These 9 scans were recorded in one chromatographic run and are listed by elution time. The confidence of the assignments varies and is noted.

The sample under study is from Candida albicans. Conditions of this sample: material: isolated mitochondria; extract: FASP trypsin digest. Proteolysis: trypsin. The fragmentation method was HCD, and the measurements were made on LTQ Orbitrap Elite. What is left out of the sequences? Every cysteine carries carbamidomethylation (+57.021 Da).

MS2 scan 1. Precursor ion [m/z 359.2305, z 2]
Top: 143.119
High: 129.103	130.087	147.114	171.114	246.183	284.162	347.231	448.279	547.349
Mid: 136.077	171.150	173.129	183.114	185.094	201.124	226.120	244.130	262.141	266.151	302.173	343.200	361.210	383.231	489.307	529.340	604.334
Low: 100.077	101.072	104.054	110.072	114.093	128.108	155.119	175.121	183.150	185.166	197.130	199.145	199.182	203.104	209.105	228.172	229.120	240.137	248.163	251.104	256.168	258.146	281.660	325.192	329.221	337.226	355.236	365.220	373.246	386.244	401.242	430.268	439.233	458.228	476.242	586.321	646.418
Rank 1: AVVTTVK, probability 0.98
Modified residues: none | Precursor mass error: +4.5 ppm | Bonds covered: 6 of 6 | From protein: Pho88p (PHO88, A0A1D8PTX9) | Residues whose order the peaks leave open: none
Ions assigned:
y1-H2O 129.103
y1-NH3 130.087
a2 143.119
y1 147.114
b2 171.114
int VV-CO 171.150
int VT-CO 173.129
int VT-H2O 183.114
int TT-H2O 185.094
int VV 199.145
int VT 201.124
int TT 203.104
y2-H2O 228.172
y2 246.183
int VTT-H2O 284.162
int VTT 302.173
y3-H2O 329.221
y3 347.231
int VVTT 401.242
y4-H2O 430.268
y4 448.279
y5-H2O 529.340
y5 547.349
y6 646.418

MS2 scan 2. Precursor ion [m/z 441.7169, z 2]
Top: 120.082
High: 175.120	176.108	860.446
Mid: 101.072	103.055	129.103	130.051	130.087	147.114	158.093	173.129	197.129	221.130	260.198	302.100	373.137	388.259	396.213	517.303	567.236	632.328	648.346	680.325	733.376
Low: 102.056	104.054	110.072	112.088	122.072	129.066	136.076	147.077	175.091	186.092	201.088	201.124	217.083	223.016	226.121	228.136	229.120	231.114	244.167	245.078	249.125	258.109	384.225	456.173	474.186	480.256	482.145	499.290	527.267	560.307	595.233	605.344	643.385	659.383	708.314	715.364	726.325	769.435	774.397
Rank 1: none found

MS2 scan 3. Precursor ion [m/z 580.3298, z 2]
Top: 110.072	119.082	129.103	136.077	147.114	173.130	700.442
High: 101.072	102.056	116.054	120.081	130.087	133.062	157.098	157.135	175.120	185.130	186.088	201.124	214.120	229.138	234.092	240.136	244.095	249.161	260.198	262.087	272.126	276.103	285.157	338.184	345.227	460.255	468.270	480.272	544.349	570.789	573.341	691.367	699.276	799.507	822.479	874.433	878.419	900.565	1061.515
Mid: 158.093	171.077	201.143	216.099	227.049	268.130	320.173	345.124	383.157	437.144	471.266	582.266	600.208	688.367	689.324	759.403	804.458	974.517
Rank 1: SIHSLAYGALK, probability 0.45
Ions assigned:
immonium H 110.072
y1-H2O 129.103
y1-NH3 130.087
immonium Y 136.077
y1 147.114
a2 173.130
b2 201.124
y2 260.198
b3-H2O 320.173
b3 338.184
y9-H2O 2+ 471.266
y9 2+ 480.272
y8-H2O 804.458
y8 822.479

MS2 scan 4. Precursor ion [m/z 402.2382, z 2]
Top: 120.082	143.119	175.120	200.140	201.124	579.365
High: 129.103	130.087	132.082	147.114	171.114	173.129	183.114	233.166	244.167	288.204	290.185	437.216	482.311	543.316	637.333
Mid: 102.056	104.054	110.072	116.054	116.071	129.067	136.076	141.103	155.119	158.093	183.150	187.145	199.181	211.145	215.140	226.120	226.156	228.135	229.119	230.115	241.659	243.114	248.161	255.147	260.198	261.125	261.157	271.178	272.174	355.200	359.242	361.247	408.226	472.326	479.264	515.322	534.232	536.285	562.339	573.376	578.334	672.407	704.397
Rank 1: VSLESLR, probability 0.35; FIGLEPK, probability 0.10
Ions assigned for the leading candidate:
immonium E 102.056
y1-NH3 158.093
y1 175.120
y2-NH3 271.178
y2 288.204
y6 704.397

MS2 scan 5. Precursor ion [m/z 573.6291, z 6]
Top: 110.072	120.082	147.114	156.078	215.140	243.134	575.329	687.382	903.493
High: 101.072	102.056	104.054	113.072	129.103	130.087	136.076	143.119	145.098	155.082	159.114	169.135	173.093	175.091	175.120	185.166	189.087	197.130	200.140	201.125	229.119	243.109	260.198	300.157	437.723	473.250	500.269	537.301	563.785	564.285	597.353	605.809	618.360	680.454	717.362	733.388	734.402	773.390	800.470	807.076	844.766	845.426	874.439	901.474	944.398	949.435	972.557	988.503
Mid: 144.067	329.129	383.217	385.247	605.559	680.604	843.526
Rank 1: IDTNQFSVITHDRPLVGGKDEDHQHTLHAR, probability 0.90
Modified residues: none | Precursor mass error: +8.1 ppm | Bonds covered: 9 of 29 | From protein: Endoplasmic reticulum-Golgi intermediate compartment protein (ERV46, Q59X92) | Residues whose order the peaks leave open: I1-D2, T3-V8, H11-D22, H23-Q24, T26-L27, H28-A29
Ions assigned:
immonium Q 101.072
immonium E 102.056
immonium H 110.072
immonium F 120.082
y1 175.120
a2 201.125
b2 229.119
y3 383.217
y8 2+ 500.269
y5 597.353
y6 734.402
y20 3+ 773.390
y21 3+ 807.076
y22 3+ 844.766

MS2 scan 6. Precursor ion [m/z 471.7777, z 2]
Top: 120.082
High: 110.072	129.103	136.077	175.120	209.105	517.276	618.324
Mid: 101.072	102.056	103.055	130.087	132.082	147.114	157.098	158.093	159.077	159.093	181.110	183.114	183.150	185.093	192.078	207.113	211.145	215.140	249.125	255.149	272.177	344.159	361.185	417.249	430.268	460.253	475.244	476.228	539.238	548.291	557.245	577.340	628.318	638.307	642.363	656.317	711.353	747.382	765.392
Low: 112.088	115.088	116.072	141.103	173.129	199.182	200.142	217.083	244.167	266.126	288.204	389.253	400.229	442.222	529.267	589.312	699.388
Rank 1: TNQGKLGPK, probability 0.50
Ions assigned:
immonium Q 101.072
y1-H2O 129.103
y1-NH3 130.087
y1 147.114
y2 244.167
b3 344.159
b6 642.363
b7 699.388

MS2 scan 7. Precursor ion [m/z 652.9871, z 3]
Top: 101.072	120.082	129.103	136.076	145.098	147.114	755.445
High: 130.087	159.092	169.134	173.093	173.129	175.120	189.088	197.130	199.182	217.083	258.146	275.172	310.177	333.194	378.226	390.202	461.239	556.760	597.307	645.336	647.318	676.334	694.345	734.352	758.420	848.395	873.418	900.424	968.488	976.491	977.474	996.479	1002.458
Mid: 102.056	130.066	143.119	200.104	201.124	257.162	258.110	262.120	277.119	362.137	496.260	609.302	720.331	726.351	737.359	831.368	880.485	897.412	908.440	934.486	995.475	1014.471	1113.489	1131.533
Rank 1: no reliable match

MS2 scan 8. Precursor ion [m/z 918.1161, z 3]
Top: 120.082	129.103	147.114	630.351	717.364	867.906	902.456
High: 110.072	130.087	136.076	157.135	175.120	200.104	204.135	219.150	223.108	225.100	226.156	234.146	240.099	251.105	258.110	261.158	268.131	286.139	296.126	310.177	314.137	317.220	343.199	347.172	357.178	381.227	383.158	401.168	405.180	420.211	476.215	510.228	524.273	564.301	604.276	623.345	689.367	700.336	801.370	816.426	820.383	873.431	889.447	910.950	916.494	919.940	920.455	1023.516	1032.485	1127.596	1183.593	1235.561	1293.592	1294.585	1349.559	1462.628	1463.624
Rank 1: no reliable match

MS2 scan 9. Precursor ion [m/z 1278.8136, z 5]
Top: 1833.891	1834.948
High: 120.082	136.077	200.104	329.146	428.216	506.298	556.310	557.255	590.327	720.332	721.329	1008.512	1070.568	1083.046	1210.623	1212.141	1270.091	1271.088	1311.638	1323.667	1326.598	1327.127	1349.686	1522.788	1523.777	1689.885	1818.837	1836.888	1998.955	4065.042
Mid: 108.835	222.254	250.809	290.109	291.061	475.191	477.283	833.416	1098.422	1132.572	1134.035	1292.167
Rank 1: not identified